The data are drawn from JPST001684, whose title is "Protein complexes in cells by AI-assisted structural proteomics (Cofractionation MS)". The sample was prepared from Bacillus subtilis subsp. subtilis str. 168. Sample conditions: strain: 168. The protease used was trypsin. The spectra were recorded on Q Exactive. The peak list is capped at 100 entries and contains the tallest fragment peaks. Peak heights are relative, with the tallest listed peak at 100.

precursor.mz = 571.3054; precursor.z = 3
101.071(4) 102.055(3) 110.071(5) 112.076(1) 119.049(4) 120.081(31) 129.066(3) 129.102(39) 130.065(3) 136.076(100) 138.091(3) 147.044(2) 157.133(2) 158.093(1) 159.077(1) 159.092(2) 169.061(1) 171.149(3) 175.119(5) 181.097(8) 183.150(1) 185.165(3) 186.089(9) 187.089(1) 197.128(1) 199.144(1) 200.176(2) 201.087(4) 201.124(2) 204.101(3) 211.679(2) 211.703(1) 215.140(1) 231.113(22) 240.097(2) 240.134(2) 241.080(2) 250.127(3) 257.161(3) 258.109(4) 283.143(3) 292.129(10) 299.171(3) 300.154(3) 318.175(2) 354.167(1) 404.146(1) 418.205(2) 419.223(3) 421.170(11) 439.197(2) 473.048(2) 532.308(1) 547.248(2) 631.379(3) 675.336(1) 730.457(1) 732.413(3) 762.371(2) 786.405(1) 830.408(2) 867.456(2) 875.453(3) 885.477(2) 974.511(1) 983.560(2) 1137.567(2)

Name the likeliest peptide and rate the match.
FKAEVYVLSKEEGGR
Match confidence: 0.99

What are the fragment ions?
imm. E (102.055), imm. F (120.081), imm. Y (136.076), y1-NH3 (158.093), y1 (175.119), AE internal (201.087), LS internal (201.124), AEV internal (300.154), y4 (418.205), b7^2 (419.223), y5 (547.248), y6 (675.336), y7 (762.371), y8 (875.453), y9 (974.511), y10 (1137.567)

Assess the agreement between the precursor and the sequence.
Against the calculated m/z of 571.3053, the error is +0.2 ppm.

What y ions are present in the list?
y1, y4, y5, y6, y7, y8, y9 and y10.

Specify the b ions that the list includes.
b7.

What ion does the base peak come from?
m/z 136.076 is labelled imm. Y, which refers to the immonium ion of tyrosine.